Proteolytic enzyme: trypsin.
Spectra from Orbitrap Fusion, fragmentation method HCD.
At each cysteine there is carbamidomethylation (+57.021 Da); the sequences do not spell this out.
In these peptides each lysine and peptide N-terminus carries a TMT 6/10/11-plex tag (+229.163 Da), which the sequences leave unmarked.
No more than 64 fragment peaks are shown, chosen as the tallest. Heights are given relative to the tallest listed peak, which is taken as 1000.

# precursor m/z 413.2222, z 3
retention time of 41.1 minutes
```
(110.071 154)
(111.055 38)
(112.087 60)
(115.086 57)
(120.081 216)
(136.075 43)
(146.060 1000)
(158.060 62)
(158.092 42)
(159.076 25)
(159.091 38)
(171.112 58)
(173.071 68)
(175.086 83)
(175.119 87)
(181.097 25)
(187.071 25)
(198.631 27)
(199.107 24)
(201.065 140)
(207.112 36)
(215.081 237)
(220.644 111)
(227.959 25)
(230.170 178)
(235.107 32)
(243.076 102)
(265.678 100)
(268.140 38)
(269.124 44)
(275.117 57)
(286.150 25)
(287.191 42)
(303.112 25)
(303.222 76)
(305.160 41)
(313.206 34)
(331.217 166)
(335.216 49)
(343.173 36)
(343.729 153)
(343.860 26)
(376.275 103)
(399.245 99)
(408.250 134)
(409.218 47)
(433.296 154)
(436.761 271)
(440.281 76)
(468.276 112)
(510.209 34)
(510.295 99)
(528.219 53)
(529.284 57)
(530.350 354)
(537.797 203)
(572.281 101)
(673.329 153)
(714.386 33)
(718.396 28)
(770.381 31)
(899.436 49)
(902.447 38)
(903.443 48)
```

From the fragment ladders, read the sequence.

Neutral precursor mass: 1236.645 Da, from m/z 413.2222 at charge 3+.

y series (read from the C-terminus; start 19.018, water plus a proton):
y1 175.119: +156.101 = R
y3 409.218: +234.099 = a mass that would fit A + Y, or F + S, or H + P
y4 572.281: +163.063 = Y
y5 673.329: +101.048 = T
y6 770.381: +97.052 = P
From: last y ion; to: whole peptide (MH+); difference: 467.27 = a mass that would fit H + T, after taking off the terminal +229.16

b fragments, read from the N-terminus, starting with one proton (1.007):
b1 331.217: +330.210 = T with the terminal +229.16
b2 468.276: +137.059 = H

So far the sequence reads THPTY[gap 234.099]R, with masses in place of the unread parts.

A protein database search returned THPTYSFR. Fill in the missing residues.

SF weighs 234.100, for the gap of 234.099.
Calculated mass 1236.645 Da; observed 1236.645 Da.

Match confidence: 99%
Peak labels: 175.119 y1 | 409.218 y3 | 572.281 y4 | 673.329 y5 | 770.381 y6 | 331.217 b1 | 468.276 b2 | 158.092 y1-NH3 | 305.160 y2-NH3 | 303.222 a1 | 440.281 a2 | 110.071 imm H | 112.087 imm R-NH3 | 120.081 imm F | 136.075 imm Y | 230.170 intact tag